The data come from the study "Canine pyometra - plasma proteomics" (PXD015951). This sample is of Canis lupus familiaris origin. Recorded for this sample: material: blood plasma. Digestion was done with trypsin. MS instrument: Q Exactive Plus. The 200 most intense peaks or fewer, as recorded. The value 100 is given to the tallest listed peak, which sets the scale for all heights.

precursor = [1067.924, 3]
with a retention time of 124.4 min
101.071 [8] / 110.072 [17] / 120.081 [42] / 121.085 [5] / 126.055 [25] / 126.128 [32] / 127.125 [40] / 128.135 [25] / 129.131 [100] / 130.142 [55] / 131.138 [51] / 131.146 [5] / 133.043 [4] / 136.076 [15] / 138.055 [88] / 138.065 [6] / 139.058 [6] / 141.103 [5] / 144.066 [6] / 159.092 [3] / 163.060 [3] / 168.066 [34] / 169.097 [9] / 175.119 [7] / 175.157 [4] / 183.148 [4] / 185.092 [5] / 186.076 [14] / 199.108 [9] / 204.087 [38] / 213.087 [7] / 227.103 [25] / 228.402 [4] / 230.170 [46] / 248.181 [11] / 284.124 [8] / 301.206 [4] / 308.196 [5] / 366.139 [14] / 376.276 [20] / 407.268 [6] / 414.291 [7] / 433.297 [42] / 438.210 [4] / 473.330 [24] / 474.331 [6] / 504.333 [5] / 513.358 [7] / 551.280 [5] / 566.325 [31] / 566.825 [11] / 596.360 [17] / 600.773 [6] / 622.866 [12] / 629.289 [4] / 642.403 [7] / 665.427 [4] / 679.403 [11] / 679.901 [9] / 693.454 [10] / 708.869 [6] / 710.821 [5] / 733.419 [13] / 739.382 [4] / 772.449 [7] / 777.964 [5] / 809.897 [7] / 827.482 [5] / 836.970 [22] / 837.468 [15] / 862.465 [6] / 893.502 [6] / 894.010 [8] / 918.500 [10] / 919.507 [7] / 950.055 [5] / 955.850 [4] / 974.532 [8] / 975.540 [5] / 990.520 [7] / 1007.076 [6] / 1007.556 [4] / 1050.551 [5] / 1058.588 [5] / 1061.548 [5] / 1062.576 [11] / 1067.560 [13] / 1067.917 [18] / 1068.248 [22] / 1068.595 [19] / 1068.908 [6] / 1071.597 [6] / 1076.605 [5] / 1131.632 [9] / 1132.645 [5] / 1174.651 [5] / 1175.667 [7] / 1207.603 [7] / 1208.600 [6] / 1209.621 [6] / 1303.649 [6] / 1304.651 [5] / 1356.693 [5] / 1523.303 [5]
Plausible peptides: {"(tmt)-SVGGK(tmt)EDLIWELLNQAQEHYGK(tmt)": "near certain"}
Mods: a TMT 6/10/11-plex tag on the N-terminus, a TMT 6/10/11-plex tag on K5 and a TMT 6/10/11-plex tag on K22
Calculated mass: 3200.7438 Da
Explained intensity: 53%
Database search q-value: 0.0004
Measured neutral mass: 3200.750 Da
Fragment matches: {"101.071": "immonium Q", "110.072": "immonium H", "126.128": "reporter", "127.125": "reporter", "128.135": "reporter", "129.131": "reporter", "130.142": "reporter", "131.138": "reporter", "131.146": "reporter", "136.076": "immonium Y", "159.092": "immonium W", "230.170": "tag ion", "376.276": "y1", "433.297": "y2", "566.325": "b7²⁺", "566.825": "b7²⁺ 13C", "596.360": "y3", "622.866": "b8²⁺", "679.403": "b9²⁺", "679.901": "b9²⁺ 13C", "708.869": "y10²⁺", "733.419": "y4", "772.449": "b10²⁺", "836.970": "b11²⁺", "837.468": "b11²⁺ 13C", "862.465": "y5", "893.502": "b12²⁺", "894.010": "b12²⁺ 13C", "950.055": "b13²⁺", "990.520": "y6", "1007.076": "b14²⁺", "1061.548": "y7", "1062.576": "b15-NH3²⁺", "1067.917": "precursor³⁺", "1068.248": "precursor³⁺ 13C", "1131.632": "b7", "1303.649": "y9", "1304.651": "y9 13C"}